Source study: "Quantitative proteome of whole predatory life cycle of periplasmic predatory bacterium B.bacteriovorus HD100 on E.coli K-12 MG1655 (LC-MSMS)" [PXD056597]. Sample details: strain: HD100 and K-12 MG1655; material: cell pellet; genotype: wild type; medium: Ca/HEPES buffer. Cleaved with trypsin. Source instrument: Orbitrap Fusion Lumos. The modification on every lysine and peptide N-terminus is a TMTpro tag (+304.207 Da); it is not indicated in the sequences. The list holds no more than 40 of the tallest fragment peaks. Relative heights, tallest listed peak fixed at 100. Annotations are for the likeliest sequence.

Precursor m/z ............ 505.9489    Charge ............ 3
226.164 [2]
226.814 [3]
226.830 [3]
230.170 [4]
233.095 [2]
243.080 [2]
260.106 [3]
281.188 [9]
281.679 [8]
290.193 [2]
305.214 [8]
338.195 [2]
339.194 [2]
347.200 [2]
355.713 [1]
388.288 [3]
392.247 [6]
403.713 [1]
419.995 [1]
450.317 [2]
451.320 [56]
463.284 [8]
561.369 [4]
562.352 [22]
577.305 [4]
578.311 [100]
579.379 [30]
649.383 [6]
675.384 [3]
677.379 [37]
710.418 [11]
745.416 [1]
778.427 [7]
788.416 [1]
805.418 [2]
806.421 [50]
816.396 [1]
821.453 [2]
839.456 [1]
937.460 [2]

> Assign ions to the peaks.
451.32 y1 +K; 226.16 y1++; 579.38 y2 +Q; 290.19 y2++; 710.42 y3 +M; 355.71 y3++; 839.46 y4 +E; 392.25 b1 +S; 463.28 b2 +A; 578.31 b3 +D; 677.38 b4 +V; 806.42 b5 +E; 937.46 b6 +M; 561.37 y2-H2O; 562.35 y2-NH3; 281.68 y2-NH3++; 347.20 y3-NH3++; 821.45 y4-H2O; 788.42 b5-H2O; 649.38 a4; 778.43 a5; 260.11 internal MQ; 305.21 whole tag

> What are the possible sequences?
  SADVEMQK 0.99

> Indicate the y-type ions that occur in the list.
y1, y2, y3 and y4.

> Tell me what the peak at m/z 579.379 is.
The annotation at m/z 579.379 is y2, which stands for the last 2 residues (QK), charge 1+.

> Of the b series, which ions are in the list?
b1, b2, b3, b4, b5 and b6.

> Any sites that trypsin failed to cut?
The peptide contains none.